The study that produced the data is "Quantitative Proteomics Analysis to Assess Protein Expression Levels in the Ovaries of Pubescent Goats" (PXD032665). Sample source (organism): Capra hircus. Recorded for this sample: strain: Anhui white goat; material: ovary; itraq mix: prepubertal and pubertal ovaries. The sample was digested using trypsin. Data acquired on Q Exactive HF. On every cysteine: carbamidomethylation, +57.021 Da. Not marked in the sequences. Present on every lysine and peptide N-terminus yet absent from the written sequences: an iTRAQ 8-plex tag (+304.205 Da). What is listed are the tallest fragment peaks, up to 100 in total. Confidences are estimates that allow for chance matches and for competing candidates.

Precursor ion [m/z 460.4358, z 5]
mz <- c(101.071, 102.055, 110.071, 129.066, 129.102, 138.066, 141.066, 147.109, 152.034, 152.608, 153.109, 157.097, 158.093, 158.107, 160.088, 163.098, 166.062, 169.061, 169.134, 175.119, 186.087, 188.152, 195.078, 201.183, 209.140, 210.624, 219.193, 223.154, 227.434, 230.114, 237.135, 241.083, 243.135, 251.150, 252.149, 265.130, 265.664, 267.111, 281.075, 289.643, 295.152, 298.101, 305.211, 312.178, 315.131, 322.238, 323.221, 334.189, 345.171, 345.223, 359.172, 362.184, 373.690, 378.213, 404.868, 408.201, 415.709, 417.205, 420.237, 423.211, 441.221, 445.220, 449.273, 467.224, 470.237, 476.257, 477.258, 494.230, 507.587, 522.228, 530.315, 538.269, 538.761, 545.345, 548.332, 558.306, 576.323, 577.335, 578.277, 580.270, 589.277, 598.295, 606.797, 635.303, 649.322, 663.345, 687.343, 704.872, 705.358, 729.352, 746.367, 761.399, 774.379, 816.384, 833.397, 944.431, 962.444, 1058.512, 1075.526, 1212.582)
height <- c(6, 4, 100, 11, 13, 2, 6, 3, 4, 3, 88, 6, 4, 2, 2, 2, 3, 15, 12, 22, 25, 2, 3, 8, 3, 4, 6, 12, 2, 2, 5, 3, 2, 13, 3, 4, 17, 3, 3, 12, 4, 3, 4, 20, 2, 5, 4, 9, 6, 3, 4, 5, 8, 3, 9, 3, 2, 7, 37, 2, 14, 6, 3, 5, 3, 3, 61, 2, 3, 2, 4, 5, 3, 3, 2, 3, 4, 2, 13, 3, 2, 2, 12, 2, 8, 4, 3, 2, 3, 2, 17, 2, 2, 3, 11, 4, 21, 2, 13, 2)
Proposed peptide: DGVGQEPVHLESPAHEHR (99%)
Calculated monoisotopic mass: 2297.1456 Da | Mass error: -1.3 ppm | Bonds covered: 15 of 17 | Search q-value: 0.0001
Peak identities:
- 101.071: immonium Q
- 102.055: immonium E
- 110.071: immonium H
- 129.102: int. GV-CO
- 157.097: int. GV
- 158.093: y(1)-NH3
- 175.119: y(1)
- 186.087: int. GQ
- 209.140: int. VH-CO
- 223.154: int. HL-CO
- 237.135: int. VH
- 243.135: int. LE
- 251.150: int. HL
- 267.111: int. HE
- 289.643: y(4)++
- 295.152: y(2)-NH3
- 305.211: whole tag
- 312.178: y(2)
- 315.131: int. GQE
- 334.189: int. PVH
- 373.690: y(6)++
- 404.868: y(10)+++
- 408.201: y(7)-H2O++
- 417.205: y(7)++
- 420.237: b(1)
- 423.211: y(3)-H2O
- 441.221: y(3)
- 449.273: a(2)
- 467.224: int. HLES
- 470.237: y(12)+++
- 477.258: b(2)
- 538.269: y(9)++
- 548.332: a(3)
- 576.323: b(3)
- 578.277: y(4)
- 598.295: y(10)-NH3++
- 606.797: y(10)++
- 649.322: y(5)
- 663.345: int. PVHLES
- 729.352: y(6)-NH3
- 746.367: y(6)
- 761.399: b(5)
- 816.384: y(7)-NH3
- 833.397: y(7)
- 944.431: y(8)-H2O
- 962.444: y(8)
- 1058.512: y(9)-NH3
- 1075.526: y(9)
- 1212.582: y(10)